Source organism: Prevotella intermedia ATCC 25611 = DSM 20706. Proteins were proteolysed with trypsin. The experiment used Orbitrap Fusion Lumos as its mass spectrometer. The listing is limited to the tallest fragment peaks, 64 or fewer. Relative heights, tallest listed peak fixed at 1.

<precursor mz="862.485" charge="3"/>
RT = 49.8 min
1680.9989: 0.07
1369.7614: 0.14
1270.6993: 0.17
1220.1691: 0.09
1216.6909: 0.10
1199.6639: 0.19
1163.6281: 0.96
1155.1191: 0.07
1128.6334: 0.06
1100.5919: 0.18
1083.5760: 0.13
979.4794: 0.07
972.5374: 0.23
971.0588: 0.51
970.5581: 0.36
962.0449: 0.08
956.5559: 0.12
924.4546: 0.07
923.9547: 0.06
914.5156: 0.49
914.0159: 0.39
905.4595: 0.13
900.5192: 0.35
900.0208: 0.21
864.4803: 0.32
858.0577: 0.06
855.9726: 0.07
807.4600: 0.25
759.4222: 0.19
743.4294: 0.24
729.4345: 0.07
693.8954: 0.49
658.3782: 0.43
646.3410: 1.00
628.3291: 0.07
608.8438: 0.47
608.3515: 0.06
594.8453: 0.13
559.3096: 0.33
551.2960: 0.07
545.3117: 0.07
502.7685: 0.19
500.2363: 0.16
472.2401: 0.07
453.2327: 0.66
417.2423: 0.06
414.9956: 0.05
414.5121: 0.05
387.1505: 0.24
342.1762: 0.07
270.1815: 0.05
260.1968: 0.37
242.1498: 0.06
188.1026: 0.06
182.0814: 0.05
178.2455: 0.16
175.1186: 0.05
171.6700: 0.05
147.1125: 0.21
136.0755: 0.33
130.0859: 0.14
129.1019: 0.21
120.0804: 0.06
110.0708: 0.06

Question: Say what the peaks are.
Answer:
mz,ion
129.1019,y1-18
130.0859,y1-17
136.0755,immonium Y
147.1125,y1
260.1968,y2
270.1815,internal VVA
342.1762,internal VQN
387.1505,internal PSSD
453.2327,b8^2
500.2363,internal PSSDI
502.7685,b9^2
559.3096,b10^2
608.8438,b11^2
628.3291,y6-18
646.3410,y6
658.3782,b12^2
693.8954,b13^2
743.4294,b14^2
759.4222,y7
807.4600,b15^2
855.9726,b16-17^2
864.4803,b16^2
905.4595,b8
914.0159,b17^2
914.5156,b17^2 iso1
962.0449,b18-17^2
970.5581,b18^2
971.0588,b18^2 iso1
972.5374,y9
1083.5760,y10-17
1100.5919,y10
1155.1191,b22-17^2
1163.6281,b22^2
1199.6639,y11
1216.6909,b11
1220.1691,b23^2
1270.6993,y12
1369.7614,y13
1680.9989,y16

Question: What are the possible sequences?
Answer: RRYASVGDVIVVAVQNVIPSSDIK
Probability: 0.99
Other contenders: none found